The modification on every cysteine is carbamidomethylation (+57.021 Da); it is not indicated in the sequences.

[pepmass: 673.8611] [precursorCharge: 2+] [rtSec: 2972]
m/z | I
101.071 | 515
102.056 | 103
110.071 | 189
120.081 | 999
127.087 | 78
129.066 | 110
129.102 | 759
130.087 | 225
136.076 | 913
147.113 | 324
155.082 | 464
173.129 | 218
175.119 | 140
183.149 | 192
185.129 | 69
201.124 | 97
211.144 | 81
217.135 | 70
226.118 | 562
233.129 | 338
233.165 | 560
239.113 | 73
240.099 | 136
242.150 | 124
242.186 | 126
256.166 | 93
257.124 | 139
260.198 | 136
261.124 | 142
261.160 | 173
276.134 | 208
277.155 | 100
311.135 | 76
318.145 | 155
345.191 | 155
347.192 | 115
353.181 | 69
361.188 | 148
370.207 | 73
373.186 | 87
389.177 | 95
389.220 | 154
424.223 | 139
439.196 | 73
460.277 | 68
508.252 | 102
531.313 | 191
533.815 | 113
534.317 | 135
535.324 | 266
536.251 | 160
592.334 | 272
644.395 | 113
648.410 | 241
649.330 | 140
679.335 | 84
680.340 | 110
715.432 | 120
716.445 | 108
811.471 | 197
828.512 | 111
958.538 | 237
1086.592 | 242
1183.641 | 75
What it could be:
#1 YPGAFYIFQIK | 99%
Mass error: +0.4 ppm
Backbone bonds with an ion: 9 of 10
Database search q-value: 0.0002
Source protein: Fibulin-5 (fbln5, A0ABM3DWM3)
Position in protein: 399-409
Taxon: Salmo salar
Measured neutral mass: 1345.708 Da
Residues the ladder does not order: F8-Q9
Marked peaks: {"immonium F": 120.08, "immonium Y": 136.08, "y_1-H2O": 129.10, "internal PGA": 226.12, "immonium Q": 101.07, "a_2": 233.13, "y_1": 147.11, "y_10++": 592.33, "y_4": 535.32, "y_9": 1086.59, "y_5": 648.41, "y_7": 958.54, "y_1-NH3": 130.09, "internal GAF": 276.13, "y_6": 811.47, "b_5": 536.25, "b_3": 318.15, "internal IFQ": 389.22, "a_4": 361.19, "b_2": 261.12, "internal FYI": 424.22, "y_2": 260.20, "y_2-H2O": 242.19, "a_5": 508.25, "b_4": 389.18, "internal PGAF": 373.19, "y_10": 1183.64, "internal GAFY": 439.20}

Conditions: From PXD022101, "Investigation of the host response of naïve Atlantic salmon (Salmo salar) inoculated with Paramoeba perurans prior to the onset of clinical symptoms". The sample is from Salmo salar. Recorded for this sample: material: blood serum. Proteolytic enzyme: trypsin. Instrument and fragmentation method: Q Exactive, HCD.